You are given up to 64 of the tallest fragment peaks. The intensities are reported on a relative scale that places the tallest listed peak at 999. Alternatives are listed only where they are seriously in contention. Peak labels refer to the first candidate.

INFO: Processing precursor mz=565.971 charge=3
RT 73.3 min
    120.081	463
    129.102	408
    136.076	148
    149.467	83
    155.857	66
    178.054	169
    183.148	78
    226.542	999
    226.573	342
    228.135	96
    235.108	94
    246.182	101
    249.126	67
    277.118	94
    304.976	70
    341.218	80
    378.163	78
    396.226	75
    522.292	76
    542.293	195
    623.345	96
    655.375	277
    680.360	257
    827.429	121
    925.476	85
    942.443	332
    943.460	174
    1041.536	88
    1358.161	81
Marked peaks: 246.182 y2 | 522.292 y4 | 623.345 y5 | 680.360 y6 | 827.429 y7 | 942.443 y8 | 1041.536 y9 | 542.293 b5 | 655.375 b6 | 129.102 y1-H2O | 396.226 b4-H2O | 341.218 int. VQL | 378.163 int. TFE | 120.081 imm(F)
Peptide: GEKVQLVDFGTFEVK, 0.99
PTMs: none; Molecular formula: C78H122N18O24; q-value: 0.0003; Protein: HU family DNA-binding protein (CBS1_08035, A0ABX5QTF4); Taxon: Fervidobacterium changbaicum; Precursor neutral mass: 1694.891 Da; Order not fixed by the main ion series: G1-Q5, F12-E13, V14-K15

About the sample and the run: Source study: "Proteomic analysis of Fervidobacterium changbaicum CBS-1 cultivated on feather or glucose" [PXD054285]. The sample originates from Fervidobacterium changbaicum. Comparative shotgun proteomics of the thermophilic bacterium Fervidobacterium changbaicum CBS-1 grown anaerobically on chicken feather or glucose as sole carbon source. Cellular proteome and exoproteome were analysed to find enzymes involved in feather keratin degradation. Sample details: strain: CBS-1; genome: CP026721. The digestion used trypsin. MS/MS acquired on Orbitrap Exploris 480.